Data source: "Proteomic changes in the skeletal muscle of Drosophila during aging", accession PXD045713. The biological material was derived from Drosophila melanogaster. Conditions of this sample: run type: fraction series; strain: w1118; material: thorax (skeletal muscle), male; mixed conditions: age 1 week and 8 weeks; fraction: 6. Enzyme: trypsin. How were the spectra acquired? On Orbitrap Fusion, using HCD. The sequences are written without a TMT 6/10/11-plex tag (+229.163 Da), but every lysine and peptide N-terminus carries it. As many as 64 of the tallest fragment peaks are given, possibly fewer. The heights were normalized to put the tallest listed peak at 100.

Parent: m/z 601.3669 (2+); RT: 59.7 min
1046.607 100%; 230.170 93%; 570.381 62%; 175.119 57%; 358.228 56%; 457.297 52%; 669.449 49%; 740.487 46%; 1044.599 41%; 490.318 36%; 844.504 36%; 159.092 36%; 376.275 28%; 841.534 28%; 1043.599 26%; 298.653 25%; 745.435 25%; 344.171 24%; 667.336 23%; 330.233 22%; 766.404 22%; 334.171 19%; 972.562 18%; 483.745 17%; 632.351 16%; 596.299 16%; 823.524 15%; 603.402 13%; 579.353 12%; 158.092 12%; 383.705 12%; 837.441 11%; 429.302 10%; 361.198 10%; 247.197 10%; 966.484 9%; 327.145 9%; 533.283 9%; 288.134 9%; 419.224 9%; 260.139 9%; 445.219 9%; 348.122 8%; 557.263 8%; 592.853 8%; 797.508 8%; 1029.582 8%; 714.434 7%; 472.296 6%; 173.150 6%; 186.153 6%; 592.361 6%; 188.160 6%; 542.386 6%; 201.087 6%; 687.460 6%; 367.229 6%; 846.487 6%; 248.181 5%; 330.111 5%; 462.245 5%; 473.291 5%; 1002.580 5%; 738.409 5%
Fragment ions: 175.119 y1 +R, 361.198 y2 +W, 462.245 y3 +T, 533.283 y4 +A, 632.351 y5 +V, 745.435 y6 +I, 844.504 y7 +V, 358.228 b1 +Q, 457.297 b2 +V, 570.381 b3 +I, 669.449 b4 +V, 740.487 b5 +A, 841.534 b6 +T, 158.092 y1-NH3, 344.171 y2-NH3, 445.219 y3-NH3, 823.524 b6-H2O, 330.233 a1, 429.302 a2, 542.386 a3, 592.361 precursor-H2O++, 592.853 precursor-NH3++, 260.139 TW-CO internal, 288.134 TW internal, 159.092 immonium W, 230.170 intact tag
Top hit: QVIVATWR
Estimated confidence: 99%
Mods: only the fixed ones | Molecular formula: C53[13C]4H93N14[15N]O13 | Calculated mass: 1200.7182 Da | Precursor error: +0.9 ppm | Intensity explained: 56% | Backbone bonds with an ion: 7 of 7 | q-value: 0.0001 | Taxon: Drosophila melanogaster